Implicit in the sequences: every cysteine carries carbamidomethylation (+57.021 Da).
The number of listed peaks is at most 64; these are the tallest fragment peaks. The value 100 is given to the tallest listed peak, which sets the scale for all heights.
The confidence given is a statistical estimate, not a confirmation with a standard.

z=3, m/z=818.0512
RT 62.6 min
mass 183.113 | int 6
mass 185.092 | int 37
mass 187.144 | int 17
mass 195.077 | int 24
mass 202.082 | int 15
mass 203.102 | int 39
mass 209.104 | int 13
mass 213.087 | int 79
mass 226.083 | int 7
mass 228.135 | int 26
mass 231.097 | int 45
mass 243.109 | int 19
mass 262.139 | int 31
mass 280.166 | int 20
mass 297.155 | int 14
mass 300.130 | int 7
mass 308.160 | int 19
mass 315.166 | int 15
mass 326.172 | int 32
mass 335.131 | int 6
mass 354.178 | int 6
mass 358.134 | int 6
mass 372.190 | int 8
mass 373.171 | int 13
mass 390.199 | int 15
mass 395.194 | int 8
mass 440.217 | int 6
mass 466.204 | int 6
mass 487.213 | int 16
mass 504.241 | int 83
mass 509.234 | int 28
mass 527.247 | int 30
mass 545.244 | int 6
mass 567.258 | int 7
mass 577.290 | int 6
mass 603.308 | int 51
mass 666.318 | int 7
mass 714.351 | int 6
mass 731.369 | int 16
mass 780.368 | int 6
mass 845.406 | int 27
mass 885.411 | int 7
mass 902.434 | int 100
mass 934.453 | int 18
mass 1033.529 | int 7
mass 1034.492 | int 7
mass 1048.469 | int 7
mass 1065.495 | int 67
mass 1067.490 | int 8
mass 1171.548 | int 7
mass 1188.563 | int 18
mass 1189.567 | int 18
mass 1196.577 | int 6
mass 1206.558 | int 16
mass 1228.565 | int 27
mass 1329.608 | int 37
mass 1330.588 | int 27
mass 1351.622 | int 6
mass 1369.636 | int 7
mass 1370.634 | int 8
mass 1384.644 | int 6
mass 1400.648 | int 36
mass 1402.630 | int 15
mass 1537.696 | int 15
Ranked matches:
- ETLNSLEQHTAYYGNQVNQDK: very high, 99%
Modified residues: none
Formula: C104H158N30O39
Share of listed intensity explained: 69%
Bond coverage: 12 of 20
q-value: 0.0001
Measured neutral mass: 2451.132 Da
Residues whose order the peaks leave open: E1-T2, L3-Q8, T10-A11, D20-K21
Peak assignments: 202.082 int. NS, 203.102 a2, 213.087 b2-H2O, 228.135 int. LN, 231.097 b2, 243.109 int. NQ, 262.139 y2, 297.155 int. LNS-H2O, 300.130 int. GNQ, 315.166 int. LNS, 326.172 b3-H2O, 358.134 int. NQD, 372.190 y3-H2O, 373.171 y3-NH3, 390.199 y3, 440.217 b4-H2O, 487.213 y4-NH3, 504.241 y4, 527.247 b5-H2O, 603.308 y5, 714.351 y6-NH3, 731.369 y6, 845.406 y7, 885.411 y8-NH3, 902.434 y8, 1034.492 b9-H2O, 1048.469 y9-NH3, 1065.495 y9, 1206.558 b11-H2O, 1228.565 y10, 1369.636 b12-H2O, 1370.634 b12-NH3, 1400.648 y12, 1537.696 y13

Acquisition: The sample: organism: Helicobacter pylori. Proteolysis: trypsin.